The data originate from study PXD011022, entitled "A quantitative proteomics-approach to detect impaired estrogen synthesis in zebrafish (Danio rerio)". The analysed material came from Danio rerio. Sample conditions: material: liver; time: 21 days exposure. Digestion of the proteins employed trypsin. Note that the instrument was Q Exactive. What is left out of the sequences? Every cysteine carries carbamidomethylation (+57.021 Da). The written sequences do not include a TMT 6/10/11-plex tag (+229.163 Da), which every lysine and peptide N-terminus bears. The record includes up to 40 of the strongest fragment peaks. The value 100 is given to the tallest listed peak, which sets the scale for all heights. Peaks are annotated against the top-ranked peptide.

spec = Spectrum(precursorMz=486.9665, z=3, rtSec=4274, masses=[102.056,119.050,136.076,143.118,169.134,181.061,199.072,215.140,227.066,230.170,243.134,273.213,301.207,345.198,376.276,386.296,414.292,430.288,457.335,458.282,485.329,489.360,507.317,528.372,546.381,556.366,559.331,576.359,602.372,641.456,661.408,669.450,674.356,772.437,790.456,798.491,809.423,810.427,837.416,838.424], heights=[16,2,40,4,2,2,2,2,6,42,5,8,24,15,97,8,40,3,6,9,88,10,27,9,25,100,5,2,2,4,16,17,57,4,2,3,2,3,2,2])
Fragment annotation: y1 +K = 376.276 | y2 +L = 489.360 | y3 +G = 546.381 | y4 +D = 661.408 | y5 +E = 790.456 | b1 +A = 301.207 | b2 +L = 414.292 | b3 +A = 485.329 | b4 +A = 556.366 | b5 +L = 669.450 | b6 +E = 798.491 | y3-H2O = 528.372 | y5-H2O = 772.437 | a1 = 273.213 | a2 = 386.296 | a3 = 457.335 | a5 = 641.456 | internal LE-CO = 215.140 | internal LE = 243.134 | immonium E = 102.056 | intact tag = 230.170
First choice: ALAALEDGLK (99%)
Mods: only the fixed ones
Error: -5.7 ppm
Intensity explained: 74%
Backbone bonds with an ion: 9 of 9
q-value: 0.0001
From protein: Alanine--glyoxylate aminotransferase (agxtb, Q6PHK4)
Residues: 407-416
Organism: Danio rerio